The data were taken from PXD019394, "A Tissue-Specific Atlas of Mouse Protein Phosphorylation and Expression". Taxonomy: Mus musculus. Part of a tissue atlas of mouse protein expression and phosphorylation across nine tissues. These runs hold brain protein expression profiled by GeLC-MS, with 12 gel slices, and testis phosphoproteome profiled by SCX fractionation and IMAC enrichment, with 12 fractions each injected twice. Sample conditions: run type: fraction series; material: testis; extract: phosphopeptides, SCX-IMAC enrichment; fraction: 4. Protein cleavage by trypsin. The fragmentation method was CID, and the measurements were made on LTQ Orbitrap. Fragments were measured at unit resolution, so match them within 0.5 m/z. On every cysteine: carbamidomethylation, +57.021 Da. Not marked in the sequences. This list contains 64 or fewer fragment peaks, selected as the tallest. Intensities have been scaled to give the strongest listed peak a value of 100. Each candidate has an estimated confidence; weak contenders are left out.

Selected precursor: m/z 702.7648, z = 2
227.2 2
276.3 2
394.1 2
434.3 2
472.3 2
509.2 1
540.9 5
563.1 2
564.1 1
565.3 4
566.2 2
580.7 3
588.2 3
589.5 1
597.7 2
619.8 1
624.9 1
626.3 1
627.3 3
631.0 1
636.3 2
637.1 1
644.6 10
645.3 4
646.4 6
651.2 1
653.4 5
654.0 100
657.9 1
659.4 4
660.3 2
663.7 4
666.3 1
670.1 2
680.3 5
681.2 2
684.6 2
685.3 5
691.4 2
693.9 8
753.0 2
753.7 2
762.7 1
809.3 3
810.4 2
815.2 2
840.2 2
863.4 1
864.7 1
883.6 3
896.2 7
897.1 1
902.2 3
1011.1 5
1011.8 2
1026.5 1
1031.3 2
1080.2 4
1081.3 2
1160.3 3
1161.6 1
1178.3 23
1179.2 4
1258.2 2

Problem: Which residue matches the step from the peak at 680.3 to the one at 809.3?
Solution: That is a gap of 129.0, so it matches glutamate (E) (residue mass 129.0).

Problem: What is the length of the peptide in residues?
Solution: Length: 11 residues.

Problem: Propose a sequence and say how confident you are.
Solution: ILS(+79.97)DSEDCEEK
P(correct): 99%

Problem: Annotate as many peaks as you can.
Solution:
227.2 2 n/a
276.3 2 y2
394.1 2 n/a
434.3 2 n/a
472.3 2 n/a
509.2 1 n/a
540.9 5 y9-H3PO4²⁺
563.1 2 n/a
564.1 1 n/a
565.3 4 y4
566.2 2 y4 iso1
580.7 3 n/a
588.2 3 n/a
589.5 1 n/a
597.7 2 n/a
619.8 1 n/a
624.9 1 n/a
626.3 1 n/a
627.3 3 b6-H3PO4
631.0 1 n/a
636.3 2 n/a
637.1 1 n/a
644.6 10 n/a
645.3 4 n/a
646.4 6 y10²⁺
651.2 1 n/a
653.4 5 n/a
654.0 100 parent-H3PO4²⁺
657.9 1 n/a
659.4 4 n/a
660.3 2 n/a
663.7 4 n/a
666.3 1 n/a
670.1 2 n/a
680.3 5 y5
681.2 2 y5 iso1
684.6 2 n/a
685.3 5 n/a
691.4 2 n/a
693.9 8 parent-H2O²⁺
753.0 2 n/a
753.7 2 n/a
762.7 1 n/a
809.3 3 y6
810.4 2 y6 iso1
815.2 2 n/a
840.2 2 b7
863.4 1 n/a
864.7 1 n/a
883.6 3 n/a
896.2 7 y7
897.1 1 y7 iso1
902.2 3 b8-H3PO4
1011.1 5 n/a
1011.8 2 n/a
1026.5 1 n/a
1031.3 2 b9-H3PO4
1080.2 4 y9-H3PO4
1081.3 2 y9-H3PO4 iso1
1160.3 3 n/a
1161.6 1 n/a
1178.3 23 y9
1179.2 4 y9 iso1
1258.2 2 n/a

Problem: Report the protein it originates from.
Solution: Bromodomain and WD repeat-containing protein 1 (Brwd1, Q921C3), residues 1808 to 1818.

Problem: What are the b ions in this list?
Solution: b7.

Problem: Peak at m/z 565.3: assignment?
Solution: You are looking at y4 at m/z 565.3, which corresponds to the last 4 residues (CEEK), charge 1+.

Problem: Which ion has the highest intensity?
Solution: The signal at m/z 654.0 is annotated parent-H3PO4²⁺: the whole peptide after loss of phosphoric acid.